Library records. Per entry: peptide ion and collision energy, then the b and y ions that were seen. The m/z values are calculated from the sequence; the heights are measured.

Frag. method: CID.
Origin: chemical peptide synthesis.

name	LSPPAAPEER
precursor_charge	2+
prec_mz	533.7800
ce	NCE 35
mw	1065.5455
<175.119, 1> [y1]
<201.123, 1> [b2]
<298.176, 1> [b3]
<304.162, 1> [y2]
<385.196, 1> [y7(2+)]
<395.229, 1> [b4]
<433.722, 100> [y8(2+)]
<466.266, 1> [b5]
<477.238, 1> [y9(2+)]
<530.257, 1> [y4]
<601.294, 1> [y5]
<634.356, 1> [b7]
<672.331, 1> [y6]
<763.398, 1> [b8]
<769.384, 2> [y7]
<866.437, 1> [y8]
<892.441, 1> [b9]
<953.469, 1> [y9]

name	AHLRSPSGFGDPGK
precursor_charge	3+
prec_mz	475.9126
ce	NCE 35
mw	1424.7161
<147.113, 3> [y1]
<204.134, 5> [y2]
<209.103, 11> [b2]
<237.121, 1> [y5(2+)]
<239.648, 1> [b4(2+)]
<283.164, 4> [b5(2+)]
<301.187, 100> [y3]
<310.656, 1> [y6(2+)]
<322.187, 4> [b3]
<331.690, 1> [b6(2+)]
<339.166, 1> [y7(2+)]
<375.206, 2> [b7(2+)]
<382.682, 1> [y8(2+)]
<403.717, 3> [b8(2+)]
<416.214, 1> [y4]
<431.209, 1> [y9(2+)]
<478.288, 1> [b4]
<505.762, 2> [b10(2+)]
<552.775, 3> [y11(2+)]
<565.320, 3> [b5]
<609.317, 21> [y12(2+)]
<611.802, 1> [b12(2+)]
<620.304, 1> [y6]
<640.313, 3> [b13(2+)]
<662.373, 1> [b6]
<677.325, 1> [y7]
<677.847, 1> [y13(2+)]
<749.405, 1> [b7]
<764.357, 1> [y8]
<806.427, 1> [b8]
<861.410, 1> [y9]
<948.442, 1> [y10]
<953.495, 1> [b9]
<1010.517, 1> [b10]
<1125.544, 1> [b11]

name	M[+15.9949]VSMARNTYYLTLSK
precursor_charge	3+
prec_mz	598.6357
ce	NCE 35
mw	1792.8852
<174.118, 1> [y3(2+)]
<234.145, 1> [y2]
<247.111, 7> [b2]
<281.184, 1> [y5(2+)]
<334.143, 5> [b3]
<346.665, 1> [b6(2+)]
<347.229, 1> [y3]
<362.716, 4> [y6(2+)]
<444.247, 1> [y7(2+)]
<448.277, 7> [y4]
<454.210, 7> [b8(2+)]
<465.184, 2> [b4]
<535.742, 8> [b9(2+)]
<536.221, 8> [b5]
<561.361, 10> [y5]
<617.273, 3> [b10(2+)]
<629.843, 4> [y10(2+)]
<665.362, 10> [y11(2+)]
<692.322, 2> [b6]
<724.339, 21> [b12(2+)]
<724.424, 21> [y6]
<730.882, 13> [y12(2+)]
<774.398, 100> [y13(2+)]
<780.881, 1> [b13(2+)]
<806.365, 2> [b7]
<823.932, 9> [y14(2+)]
<824.397, 9> [b14(2+)]
<887.487, 7> [y7]
<907.412, 2> [b8]
<988.535, 1> [y8]
<1070.476, 1> [b9]
<1102.578, 1> [y9]
<1233.539, 1> [b10]
<1447.671, 1> [b12]

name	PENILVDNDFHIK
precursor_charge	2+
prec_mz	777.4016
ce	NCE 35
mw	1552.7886
<227.103, 6> [b2]
<260.197, 6> [y2]
<341.146, 31> [b3]
<387.201, 5> [y6(2+)]
<397.256, 9> [y3]
<454.230, 28> [b4]
<494.248, 1> [y8(2+)]
<544.324, 34> [y4]
<567.314, 32> [b5]
<607.332, 2> [y10(2+)]
<647.807, 22> [b11(2+)]
<659.351, 11> [y5]
<664.354, 32> [y11(2+)]
<666.382, 32> [b6]
<704.349, 17> [b12(2+)]
<728.875, 8> [y12(2+)]
<781.409, 2> [b7]
<888.421, 100> [y7]
<895.452, 6> [b8]
<987.489, 97> [y8]
<1010.479, 16> [b9]
<1100.573, 88> [y9]
<1157.547, 3> [b10]
<1213.658, 14> [y10]
<1294.606, 21> [b11]
<1327.700, 13> [y11]
<1407.690, 19> [b12]
<1456.743, 1> [y12]

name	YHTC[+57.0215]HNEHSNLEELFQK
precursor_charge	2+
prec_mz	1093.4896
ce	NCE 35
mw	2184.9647
<402.177, 6> [b3]
<422.240, 18> [y3]
<535.324, 20> [y4]
<540.209, 1> [b8(2+)]
<554.288, 1> [y9(2+)]
<562.208, 4> [b4]
<622.817, 1> [y10(2+)]
<640.747, 5> [b10(2+)]
<664.366, 24> [y5]
<687.338, 1> [y11(2+)]
<697.289, 5> [b11(2+)]
<699.267, 12> [b5]
<744.360, 2> [y12(2+)]
<761.810, 8> [b12(2+)]
<793.409, 18> [y6]
<812.889, 22> [y13(2+)]
<813.310, 22> [b6]
<826.331, 39> [b13(2+)]
<882.873, 55> [b14(2+)]
<892.905, 15> [y14(2+)]
<906.493, 12> [y7]
<942.352, 36> [b7]
<943.429, 92> [y15(2+)]
<956.408, 51> [b15(2+)]
<1011.958, 40> [y16(2+)]
<1020.437, 100> [b16(2+)]
<1020.536, 100> [y8]
<1079.411, 23> [b8]
<1107.568, 21> [y9]
<1166.443, 10> [b9]
<1244.627, 35> [y10]
<1280.486, 13> [b10]
<1373.670, 14> [y11]
<1393.570, 14> [b11]
<1487.713, 22> [y12]
<1522.613, 29> [b12]
<1624.771, 13> [y13]
<1651.655, 26> [b13]
<1764.740, 22> [b14]
<1784.802, 7> [y14]
<1885.850, 6> [y15]
<1911.808, 11> [b15]

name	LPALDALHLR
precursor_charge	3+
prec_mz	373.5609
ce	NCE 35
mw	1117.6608
<144.605, 1> [y2(2+)]
<175.119, 16> [y1]
<211.144, 100> [b2]
<282.181, 25> [b3]
<288.203, 51> [y2]
<362.709, 65> [y6(2+)]
<395.265, 6> [b4]
<416.240, 19> [b8(2+)]
<419.251, 1> [y7(2+)]
<425.262, 93> [y3]
<472.782, 3> [b9(2+)]
<510.292, 59> [b5]
<538.346, 21> [y4]
<581.329, 37> [b6]
<609.383, 22> [y5]
<694.413, 8> [b7]
<724.410, 37> [y6]
<831.472, 6> [b8]
<837.494, 15> [y7]
<908.531, 2> [y8]

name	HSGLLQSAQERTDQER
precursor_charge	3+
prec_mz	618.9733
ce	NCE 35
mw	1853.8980
<175.119, 1> [y1]
<198.106, 1> [b4(2+)]
<225.098, 10> [b2]
<274.127, 1> [y4(2+)]
<282.120, 1> [b3]
<304.162, 1> [y2]
<324.651, 1> [y5(2+)]
<362.193, 1> [b7(2+)]
<395.204, 4> [b4]
<402.702, 4> [y6(2+)]
<432.220, 19> [y3]
<461.741, 1> [b9(2+)]
<467.223, 1> [y7(2+)]
<508.288, 4> [b5]
<526.262, 1> [b10(2+)]
<547.247, 2> [y4]
<566.771, 2> [y9(2+)]
<604.313, 4> [b11(2+)]
<610.287, 7> [y10(2+)]
<636.346, 1> [b6]
<648.295, 1> [y5]
<674.316, 10> [y11(2+)]
<712.350, 19> [b13(2+)]
<723.378, 1> [b7]
<730.858, 22> [y12(2+)]
<776.379, 2> [b14(2+)]
<787.400, 10> [y13(2+)]
<794.416, 1> [b8]
<804.396, 1> [y6]
<815.911, 100> [y14(2+)]
<840.900, 10> [b15(2+)]
<859.427, 97> [y15(2+)]
<922.474, 1> [b9]
<933.438, 1> [y7]
<1051.517, 1> [b10]
<1061.497, 1> [y8]
<1132.534, 1> [y9]
<1219.566, 1> [y10]

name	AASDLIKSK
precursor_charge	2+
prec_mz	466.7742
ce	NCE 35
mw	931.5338
<143.081, 7> [b2]
<147.113, 5> [y1]
<230.114, 6> [b3]
<234.145, 16> [y2]
<238.166, 1> [y4(2+)]
<294.708, 11> [y5(2+)]
<345.140, 15> [b4]
<350.205, 2> [b7(2+)]
<352.221, 7> [y6(2+)]
<362.240, 27> [y3]
<393.721, 2> [b8(2+)]
<395.737, 100> [y7(2+)]
<431.256, 45> [y8(2+)]
<458.225, 68> [b5]
<475.324, 28> [y4]
<571.309, 12> [b6]
<588.408, 29> [y5]
<699.404, 4> [b7]
<703.435, 26> [y6]
<786.436, 11> [b8]
<790.467, 62> [y7]
<861.504, 2> [y8]

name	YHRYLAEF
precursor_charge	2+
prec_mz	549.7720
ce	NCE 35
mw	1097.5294
<166.086, 3> [y1]
<295.129, 2> [y2]
<301.130, 12> [b2]
<310.651, 1> [b4(2+)]
<366.166, 3> [y3]
<367.193, 3> [b5(2+)]
<399.711, 1> [y6(2+)]
<402.711, 12> [b6(2+)]
<457.231, 5> [b3]
<467.233, 100> [b7(2+)]
<468.240, 12> [y7(2+)]
<479.250, 1> [y4]
<620.294, 2> [b4]
<642.313, 2> [y5]
<733.378, 15> [b5]
<798.414, 18> [y6]
<804.415, 18> [b6]
<933.458, 10> [b7]
<935.473, 1> [y7]

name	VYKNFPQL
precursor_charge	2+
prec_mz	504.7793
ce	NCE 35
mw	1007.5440
<253.142, 1> [b4(2+)]
<260.160, 5> [y2]
<263.139, 29> [b2]
<357.213, 66> [y3]
<375.203, 3> [b6(2+)]
<391.234, 4> [b3]
<439.232, 64> [b7(2+)]
<455.245, 11> [y7(2+)]
<504.282, 1> [y4]
<618.325, 7> [y5]
<652.345, 48> [b5]
<746.420, 100> [y6]
<749.398, 7> [b6]
<877.457, 8> [b7]
<909.483, 16> [y7]

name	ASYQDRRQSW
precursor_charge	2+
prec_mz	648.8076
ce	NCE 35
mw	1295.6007
<205.097, 3> [y1]
<292.129, 10> [y2]
<322.140, 1> [b3]
<361.167, 1> [b6(2+)]
<366.699, 100> [y5(2+)]
<420.188, 1> [y3]
<424.212, 5> [y6(2+)]
<439.217, 12> [b7(2+)]
<450.198, 2> [b4]
<488.241, 1> [y7(2+)]
<503.247, 7> [b8(2+)]
<546.763, 27> [b9(2+)]
<565.225, 12> [b5]
<569.773, 6> [y8(2+)]
<576.289, 9> [y4]
<613.289, 4> [y9(2+)]
<721.326, 3> [b6]
<732.390, 30> [y5]
<847.417, 1> [y6]
<877.427, 4> [b7]
<975.476, 1> [y7]
<1005.486, 1> [b8]
<1092.518, 1> [b9]
<1138.539, 1> [y8]

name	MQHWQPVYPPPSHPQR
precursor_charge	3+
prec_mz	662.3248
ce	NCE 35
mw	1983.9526
<199.086, 1> [b3(2+)]
<260.106, 2> [b2]
<269.148, 1> [y4(2+)]
<292.126, 1> [b4(2+)]
<303.178, 1> [y2]
<356.155, 1> [b5(2+)]
<361.191, 6> [y6(2+)]
<397.165, 2> [b3]
<400.230, 5> [y3]
<404.682, 2> [b6(2+)]
<409.717, 19> [y7(2+)]
<454.216, 6> [b7(2+)]
<458.243, 100> [y8(2+)]
<535.747, 25> [b8(2+)]
<537.289, 5> [y4]
<539.775, 24> [y9(2+)]
<583.245, 6> [b4]
<584.274, 17> [b9(2+)]
<589.309, 2> [y10(2+)]
<624.321, 5> [y5]
<632.800, 6> [b10(2+)]
<637.836, 15> [y11(2+)]
<681.327, 1> [b11(2+)]
<701.865, 1> [y12(2+)]
<711.303, 9> [b5]
<721.374, 13> [y6]
<724.843, 1> [b12(2+)]
<793.372, 3> [b13(2+)]
<794.905, 8> [y13(2+)]
<808.356, 2> [b6]
<818.427, 28> [y7]
<841.898, 2> [b14(2+)]
<907.424, 16> [b7]
<915.480, 31> [y8]
<927.463, 1> [y15(2+)]
<1070.488, 47> [b8]
<1078.543, 9> [y9]
<1167.540, 1> [b9]
<1177.611, 2> [y10]
<1274.664, 1> [y11]

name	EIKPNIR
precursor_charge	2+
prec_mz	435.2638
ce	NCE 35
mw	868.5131
<175.119, 5> [y1]
<243.134, 3> [b2]
<250.153, 1> [y4(2+)]
<288.203, 1> [y2]
<314.200, 33> [y5(2+)]
<348.208, 1> [b6(2+)]
<370.742, 94> [y6(2+)]
<371.229, 94> [b3]
<402.246, 1> [y3]
<499.299, 100> [y4]
<582.325, 1> [b5]
<627.394, 15> [y5]
<695.409, 1> [b6]
<740.478, 1> [y6]